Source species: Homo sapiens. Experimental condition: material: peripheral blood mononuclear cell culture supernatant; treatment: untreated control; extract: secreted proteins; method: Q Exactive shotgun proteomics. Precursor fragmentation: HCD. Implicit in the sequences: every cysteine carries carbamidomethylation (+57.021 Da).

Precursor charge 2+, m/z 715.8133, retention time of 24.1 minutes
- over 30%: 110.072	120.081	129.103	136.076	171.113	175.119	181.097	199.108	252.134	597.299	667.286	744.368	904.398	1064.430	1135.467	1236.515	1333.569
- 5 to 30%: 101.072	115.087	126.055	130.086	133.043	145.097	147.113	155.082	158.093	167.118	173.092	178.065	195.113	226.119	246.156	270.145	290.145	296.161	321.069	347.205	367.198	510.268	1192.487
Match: PPTACCFSYTAR
Certainty: firm, 99%
Theoretical neutral mass: 1429.6119 Da
Precursor mass error: +0.1 ppm
Backbone bonds with an ion: 11 of 11
Order not fixed by the main ion series: none
Labelled peaks: 175.119 y1 | 246.156 y2 | 347.205 y3 | 510.268 y4 | 597.299 y5 | 744.368 y6 | 904.398 y7 | 1064.430 y8 | 1135.467 y9 | 1236.515 y10 | 1333.569 y11 | 667.286 y11²⁺ | 195.113 b2 | 296.161 b3 | 367.198 b4 | 158.093 y1-NH3 | 167.118 a2 | 145.097 internal TA-CO | 155.082 internal TA-H2O | 171.113 internal PT-CO | 173.092 internal TA | 181.097 internal PT-H2O | 199.108 internal PT | 252.134 internal PTA-H2O | 270.145 internal PTA | 321.069 internal CC | 120.081 Imm-F | 133.043 Imm-C(cam) | 136.076 Imm-Y